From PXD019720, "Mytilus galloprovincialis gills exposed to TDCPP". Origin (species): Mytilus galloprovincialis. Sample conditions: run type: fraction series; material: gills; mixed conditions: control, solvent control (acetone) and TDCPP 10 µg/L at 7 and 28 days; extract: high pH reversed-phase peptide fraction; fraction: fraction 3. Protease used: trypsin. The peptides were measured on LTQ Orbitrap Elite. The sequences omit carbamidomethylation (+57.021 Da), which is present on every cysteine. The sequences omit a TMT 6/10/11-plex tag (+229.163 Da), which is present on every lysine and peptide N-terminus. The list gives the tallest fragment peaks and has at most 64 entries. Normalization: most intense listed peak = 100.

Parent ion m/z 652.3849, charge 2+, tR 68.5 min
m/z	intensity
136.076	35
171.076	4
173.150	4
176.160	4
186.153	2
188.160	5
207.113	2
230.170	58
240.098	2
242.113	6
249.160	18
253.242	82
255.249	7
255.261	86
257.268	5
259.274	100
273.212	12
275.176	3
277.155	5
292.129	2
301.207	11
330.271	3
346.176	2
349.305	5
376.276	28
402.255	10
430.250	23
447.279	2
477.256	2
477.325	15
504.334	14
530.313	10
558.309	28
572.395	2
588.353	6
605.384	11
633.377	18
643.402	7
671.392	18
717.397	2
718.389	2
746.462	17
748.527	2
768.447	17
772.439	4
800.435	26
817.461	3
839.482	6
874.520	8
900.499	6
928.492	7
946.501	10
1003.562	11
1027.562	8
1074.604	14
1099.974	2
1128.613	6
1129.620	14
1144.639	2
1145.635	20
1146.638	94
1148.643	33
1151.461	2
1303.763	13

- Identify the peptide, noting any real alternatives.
  AEQLEQK
Confidence: 99%

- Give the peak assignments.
  376.28 y1+, 504.33 y2+, 633.38 y3+, 746.46 y4+, 874.52 y5+, 1003.56 y6+, 301.21 b1+, 430.25 b2+, 558.31 b3+, 671.39 b4+, 800.44 b5+, 928.49 b6+, 273.21 a1+, 402.26 a2+, 530.31 a3+, 643.40 a4+, 772.44 a5+, 900.50 a6+, 1303.76 precursor+, 230.17 intact tag